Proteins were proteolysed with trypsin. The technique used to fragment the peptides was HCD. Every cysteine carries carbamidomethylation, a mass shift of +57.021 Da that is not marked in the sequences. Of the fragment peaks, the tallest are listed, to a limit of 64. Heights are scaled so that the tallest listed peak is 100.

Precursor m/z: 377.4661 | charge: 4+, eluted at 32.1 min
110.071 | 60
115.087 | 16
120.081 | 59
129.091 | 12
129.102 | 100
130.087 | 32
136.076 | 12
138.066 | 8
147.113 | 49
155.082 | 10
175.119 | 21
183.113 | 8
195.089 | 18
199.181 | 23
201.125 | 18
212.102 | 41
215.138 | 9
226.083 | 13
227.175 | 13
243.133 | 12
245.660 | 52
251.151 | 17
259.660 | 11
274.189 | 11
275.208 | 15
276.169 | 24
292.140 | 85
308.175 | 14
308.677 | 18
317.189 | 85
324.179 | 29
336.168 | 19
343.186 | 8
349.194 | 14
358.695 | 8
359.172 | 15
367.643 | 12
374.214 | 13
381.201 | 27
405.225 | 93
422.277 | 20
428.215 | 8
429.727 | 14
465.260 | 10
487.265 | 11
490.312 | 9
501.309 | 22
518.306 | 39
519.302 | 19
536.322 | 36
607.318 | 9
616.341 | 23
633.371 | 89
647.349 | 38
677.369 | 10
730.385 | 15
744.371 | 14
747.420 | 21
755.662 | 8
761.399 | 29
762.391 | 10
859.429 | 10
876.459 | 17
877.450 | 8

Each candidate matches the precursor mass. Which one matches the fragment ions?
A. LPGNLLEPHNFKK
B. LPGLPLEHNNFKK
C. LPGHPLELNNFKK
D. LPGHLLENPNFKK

D. Series b and y, matched ions: 5 for A, 5 for B, 6 for C and 13 for D.

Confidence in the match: 99%
Fragment assignments:
| m/z | ion |
|---|---|
| 110.07 | imm(H) |
| 120.08 | imm(F) |
| 129.10 | y1-H2O |
| 130.09 | y1-NH3 |
| 147.11 | y1 |
| 155.08 | internal PG |
| 195.09 | internal GH |
| 199.18 | internal LL-CO |
| 212.10 | internal NP |
| 215.14 | internal LE-CO |
| 227.18 | internal LL |
| 243.13 | internal LE |
| 251.15 | internal HL |
| 259.66 | b5^2 |
| 275.21 | y2 |
| 276.17 | internal FK |
| 292.14 | internal PGH |
| 308.18 | internal GHL |
| 308.68 | y5-NH3^2 |
| 317.19 | y5^2 |
| 349.19 | y12^4 |
| 359.17 | internal PNF |
| 374.21 | y6^2 |
| 405.23 | b4 |
| 422.28 | y3 |
| 429.73 | y7-H2O^2 |
| 465.26 | y12^3 |
| 487.27 | internal PNFK |
| 490.31 | a5 |
| 518.31 | b5 |
| 519.30 | y4-NH3 |
| 536.32 | y4 |
| 616.34 | y5-NH3 |
| 633.37 | y5 |
| 647.35 | internal PGHLLE |
| 730.39 | y6-NH3 |
| 747.42 | y6 |
| 859.43 | y7-NH3 |
| 876.46 | y7 |